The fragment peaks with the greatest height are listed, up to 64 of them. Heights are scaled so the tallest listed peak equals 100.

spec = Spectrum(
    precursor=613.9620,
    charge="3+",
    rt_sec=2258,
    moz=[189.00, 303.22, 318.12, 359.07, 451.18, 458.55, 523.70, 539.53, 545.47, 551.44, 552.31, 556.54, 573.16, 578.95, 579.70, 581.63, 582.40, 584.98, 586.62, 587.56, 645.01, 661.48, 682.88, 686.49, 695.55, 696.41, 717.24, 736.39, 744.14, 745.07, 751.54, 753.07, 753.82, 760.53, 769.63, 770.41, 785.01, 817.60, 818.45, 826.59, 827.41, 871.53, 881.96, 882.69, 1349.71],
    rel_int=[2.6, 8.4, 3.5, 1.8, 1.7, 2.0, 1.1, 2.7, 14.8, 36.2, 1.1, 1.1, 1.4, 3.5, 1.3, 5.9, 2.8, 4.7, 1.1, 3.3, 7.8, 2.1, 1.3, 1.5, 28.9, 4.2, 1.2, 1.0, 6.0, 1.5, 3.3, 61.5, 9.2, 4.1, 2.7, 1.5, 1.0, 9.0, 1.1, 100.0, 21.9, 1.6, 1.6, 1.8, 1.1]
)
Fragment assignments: 303.22 y2 +KR | 661.48 y5 +KDD | 587.56 y10^2+ | 645.01 y11^2+ +D | 695.55 y12^2+ +T | 753.07 y13^2+ +D | 826.59 y14^2+ +F | 551.44 y14^3+ | 584.98 y15^3+ +T | 189.00 b2 +ST | 769.63 b14^2+ | 817.60 y14-18^2+ | 545.47 y14-18^3+ | 318.12 b3-18 | 760.53 b14-18^2+
Top hit: STFDTDQEAAIKDDKR
Conf.: almost certain, 99%
Molecular formula: C76H122N22O31
Precursor mass error: -0.3 ppm
Intensity explained: 77%
Protein match: Surface lipoprotein (p65, Q5ZZN0)
Taxon: Mesomycoplasma hyopneumoniae
Observed mass: 1838.864 Da
Stretches of unproven order: Q7-I11, K12-D14, K15-R16

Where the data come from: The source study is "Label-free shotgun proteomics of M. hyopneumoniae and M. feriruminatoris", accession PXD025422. Species in the dataset: Mesomycoplasma hyopneumoniae 232 and Mycoplasma feriruminatoris. Conditions of this sample: strain: 232; material: cells; medium: Hayflick medium without glucose with 0.5% sodium pyruvate; time: 48 h growth. Digestion enzyme: trypsin. Instrument and fragmentation method: LTQ Orbitrap Velos, CID. Low-resolution MS/MS; allow 0.5 m/z on fragment masses.